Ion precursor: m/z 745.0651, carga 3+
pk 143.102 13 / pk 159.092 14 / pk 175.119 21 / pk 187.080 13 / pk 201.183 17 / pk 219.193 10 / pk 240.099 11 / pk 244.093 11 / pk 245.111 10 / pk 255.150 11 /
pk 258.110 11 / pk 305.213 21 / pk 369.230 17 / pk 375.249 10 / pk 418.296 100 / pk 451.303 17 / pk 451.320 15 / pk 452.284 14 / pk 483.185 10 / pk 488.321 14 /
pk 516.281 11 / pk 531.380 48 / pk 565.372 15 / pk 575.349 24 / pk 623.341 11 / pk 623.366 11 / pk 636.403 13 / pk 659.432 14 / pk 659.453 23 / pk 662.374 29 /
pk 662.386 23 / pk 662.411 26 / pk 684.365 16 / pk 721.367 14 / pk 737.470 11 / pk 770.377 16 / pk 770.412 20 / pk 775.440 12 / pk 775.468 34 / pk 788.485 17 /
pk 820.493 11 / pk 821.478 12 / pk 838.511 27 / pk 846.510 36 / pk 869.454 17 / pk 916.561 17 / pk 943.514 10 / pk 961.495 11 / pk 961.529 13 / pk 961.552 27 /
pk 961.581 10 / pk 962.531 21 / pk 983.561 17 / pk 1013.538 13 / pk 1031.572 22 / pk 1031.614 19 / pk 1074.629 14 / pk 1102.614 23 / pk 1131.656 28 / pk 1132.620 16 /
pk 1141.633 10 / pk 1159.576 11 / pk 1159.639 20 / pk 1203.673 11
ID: [+304.2054]-IIQEQDAGLDALSSIISR (90%)
Mods: an iTRAQ 8-plex tag on the N-terminus
Calculated monoisotopic mass: 2232.2268 Da
Error: -23.9 ppm
From protein: t-SNARE coiled-coil homology domain-containing protein (STX8, A0ABI7XGM5)
Residues: 191-208
Species: Felis catus
Precursor neutral mass: 2232.173 Da
Residues the ladder does not order: Q5-D6, I15-S17
Fragment annotation:
  175.119 y1
  240.099 internal-QE-H2O
  244.093 internal-QD
  258.110 internal-QE
  305.213 cleaved tag
  418.296 b1
  488.321 y4
  531.380 b2
  575.349 y5
  659.432 b3
  662.386 y6
  775.468 y7
  788.485 b4
  846.510 y8
  943.514 y9-H2O
  961.529 y9
  1013.538 b6-H2O
  1031.572 b6
  1074.629 y10
  1102.614 b7
  1131.656 y11
  1141.633 b8-H2O
  1159.639 b8

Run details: The origin of the sample is Felis catus. Proteins were proteolysed with trypsin. Measured on TripleTOF 5600.